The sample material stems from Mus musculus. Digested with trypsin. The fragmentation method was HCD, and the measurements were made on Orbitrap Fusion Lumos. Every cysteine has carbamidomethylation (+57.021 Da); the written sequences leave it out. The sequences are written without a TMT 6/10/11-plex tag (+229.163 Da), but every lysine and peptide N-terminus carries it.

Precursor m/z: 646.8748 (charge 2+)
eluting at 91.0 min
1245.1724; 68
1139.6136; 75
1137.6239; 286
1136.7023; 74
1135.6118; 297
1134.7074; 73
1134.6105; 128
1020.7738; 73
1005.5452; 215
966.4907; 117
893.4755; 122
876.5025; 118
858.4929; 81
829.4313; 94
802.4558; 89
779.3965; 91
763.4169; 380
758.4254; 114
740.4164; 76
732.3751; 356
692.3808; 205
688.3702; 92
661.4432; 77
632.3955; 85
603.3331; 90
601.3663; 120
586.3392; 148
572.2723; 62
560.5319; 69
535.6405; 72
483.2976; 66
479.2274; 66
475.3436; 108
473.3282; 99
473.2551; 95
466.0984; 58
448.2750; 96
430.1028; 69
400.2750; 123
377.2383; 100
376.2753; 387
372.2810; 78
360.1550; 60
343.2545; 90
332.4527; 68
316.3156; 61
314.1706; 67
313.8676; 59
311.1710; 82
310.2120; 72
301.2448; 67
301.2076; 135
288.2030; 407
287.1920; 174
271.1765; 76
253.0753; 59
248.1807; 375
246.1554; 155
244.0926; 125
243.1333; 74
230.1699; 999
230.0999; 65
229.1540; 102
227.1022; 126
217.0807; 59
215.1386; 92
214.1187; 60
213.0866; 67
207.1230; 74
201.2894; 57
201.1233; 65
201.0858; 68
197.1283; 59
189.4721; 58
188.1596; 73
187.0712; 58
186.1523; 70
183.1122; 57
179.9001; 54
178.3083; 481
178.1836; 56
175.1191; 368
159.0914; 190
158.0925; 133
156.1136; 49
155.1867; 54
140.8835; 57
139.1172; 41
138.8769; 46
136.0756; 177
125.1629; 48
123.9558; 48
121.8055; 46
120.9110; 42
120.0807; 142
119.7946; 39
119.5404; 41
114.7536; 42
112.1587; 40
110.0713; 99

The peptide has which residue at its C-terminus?
R, arginine.

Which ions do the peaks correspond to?
y1: 175.1191
y2: 288.2030
y5: 601.3663
y7: 893.4755
b1: 287.1920
b2: 400.2750
b4: 692.3808
b5: 763.4169
b6: 876.5025
b7: 1005.5452
y1-NH3: 158.0925
y2-NH3: 271.1765
b6-H2O: 858.4929
a2: 372.2810
internal EAL: 314.1706
Imm-Y: 136.0756
whole tag: 230.1699

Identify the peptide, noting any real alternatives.
1) GIYEALELR (0.99)

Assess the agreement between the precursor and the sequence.
Theoretical m/z = 646.8742, thus error = +0.9 ppm.